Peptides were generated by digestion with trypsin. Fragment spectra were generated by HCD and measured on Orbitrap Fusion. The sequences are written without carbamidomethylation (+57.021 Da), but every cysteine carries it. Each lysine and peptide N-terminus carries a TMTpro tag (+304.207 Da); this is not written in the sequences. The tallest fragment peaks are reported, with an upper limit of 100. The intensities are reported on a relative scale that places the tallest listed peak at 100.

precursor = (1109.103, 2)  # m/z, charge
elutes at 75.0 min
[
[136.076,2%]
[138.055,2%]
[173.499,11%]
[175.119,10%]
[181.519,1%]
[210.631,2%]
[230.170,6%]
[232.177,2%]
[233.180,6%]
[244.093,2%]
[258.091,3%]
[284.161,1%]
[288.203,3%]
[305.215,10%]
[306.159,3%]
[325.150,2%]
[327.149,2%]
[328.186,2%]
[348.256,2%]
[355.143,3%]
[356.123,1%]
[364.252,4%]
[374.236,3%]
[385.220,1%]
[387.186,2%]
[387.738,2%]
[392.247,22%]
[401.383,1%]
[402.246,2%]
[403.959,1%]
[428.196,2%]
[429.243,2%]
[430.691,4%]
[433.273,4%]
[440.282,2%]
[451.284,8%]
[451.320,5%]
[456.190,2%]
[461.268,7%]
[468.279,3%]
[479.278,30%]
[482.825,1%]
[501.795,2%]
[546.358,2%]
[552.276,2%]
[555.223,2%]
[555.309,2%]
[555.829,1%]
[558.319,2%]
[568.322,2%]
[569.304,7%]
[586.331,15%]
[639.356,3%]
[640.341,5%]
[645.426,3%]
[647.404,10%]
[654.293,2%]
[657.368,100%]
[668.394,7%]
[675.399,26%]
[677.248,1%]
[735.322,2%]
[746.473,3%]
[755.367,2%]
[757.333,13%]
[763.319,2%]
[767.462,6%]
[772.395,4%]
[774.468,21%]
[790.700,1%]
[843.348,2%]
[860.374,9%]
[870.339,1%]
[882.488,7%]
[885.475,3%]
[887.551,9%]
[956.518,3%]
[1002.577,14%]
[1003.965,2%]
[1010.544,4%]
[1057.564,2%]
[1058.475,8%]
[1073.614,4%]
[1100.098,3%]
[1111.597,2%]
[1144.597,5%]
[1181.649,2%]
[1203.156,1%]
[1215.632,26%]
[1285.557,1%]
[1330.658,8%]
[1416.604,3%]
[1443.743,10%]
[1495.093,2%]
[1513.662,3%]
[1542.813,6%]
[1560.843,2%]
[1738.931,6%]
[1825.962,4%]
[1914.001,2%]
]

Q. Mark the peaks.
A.
175.119  y1
288.203  y2
402.246  y3
586.331  y5
657.368  y6
772.395  y7
885.475  y8
956.518  y9
1057.564  y10
1144.597  y11
1215.632  y12
1330.658  y13
1443.743  y14
1542.813  y15
1738.931  y17
1825.962  y18
392.247  b1
479.278  b2
675.399  b4
774.468  b5
887.551  b6
1002.577  b7
1073.614  b8
1560.843  b13
385.220  y3-17
568.322  y5-18
569.304  y5-17
639.356  y6-18
640.341  y6-17
755.367  y7-17
461.268  b2-18
558.319  b3-18
364.252  a1
451.284  a2
647.404  a4
746.473  a5
1100.098  precursor-18(2+)
284.161  SPV internal
328.186  VID internal
387.186  IDAS internal
305.215  intact tag

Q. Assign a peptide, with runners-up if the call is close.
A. SSPVVIDASTAIDAPSNLR, probability 0.99

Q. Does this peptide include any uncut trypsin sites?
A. Zero missed sites.